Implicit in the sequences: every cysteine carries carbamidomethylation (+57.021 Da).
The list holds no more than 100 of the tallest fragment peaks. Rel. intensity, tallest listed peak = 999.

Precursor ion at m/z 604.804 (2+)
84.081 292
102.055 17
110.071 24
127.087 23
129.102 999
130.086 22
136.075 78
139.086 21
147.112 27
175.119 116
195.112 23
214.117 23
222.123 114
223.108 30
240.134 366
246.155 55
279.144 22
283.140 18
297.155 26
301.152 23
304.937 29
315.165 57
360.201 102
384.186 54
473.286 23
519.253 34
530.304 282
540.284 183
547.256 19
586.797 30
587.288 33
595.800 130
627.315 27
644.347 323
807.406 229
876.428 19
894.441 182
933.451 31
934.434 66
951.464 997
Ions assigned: 175.119 y1, 246.155 y2, 360.201 y3, 473.286 y4, 530.304 y5, 644.347 y6, 807.406 y7, 894.441 y8, 951.464 y9, 540.284 y10++, 315.165 b3, 627.315 y6-NH3, 876.428 y8-H2O, 933.451 y9-H2O, 934.434 y9-NH3, 240.134 b2-H2O, 297.155 b3-H2O, 384.186 b4-H2O, 547.256 b5-H2O, 102.055 a1, 595.800 precursor-H2O++, 84.081 imm(K-NH3), 136.075 imm(Y)
Ranking:
1. EKGSYNGLNAR (99%)
PTMs: none | Bonds covered: 10 of 10 | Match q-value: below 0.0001 | Precursor neutral mass: 1207.593 Da | Order taken from the database: none

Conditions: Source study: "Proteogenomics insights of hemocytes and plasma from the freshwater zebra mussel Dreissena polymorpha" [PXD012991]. In terms of species, the sample is from Dreissena polymorpha. Peptides were generated by digestion with trypsin. Tandem mass spectra were obtained on Q Exactive.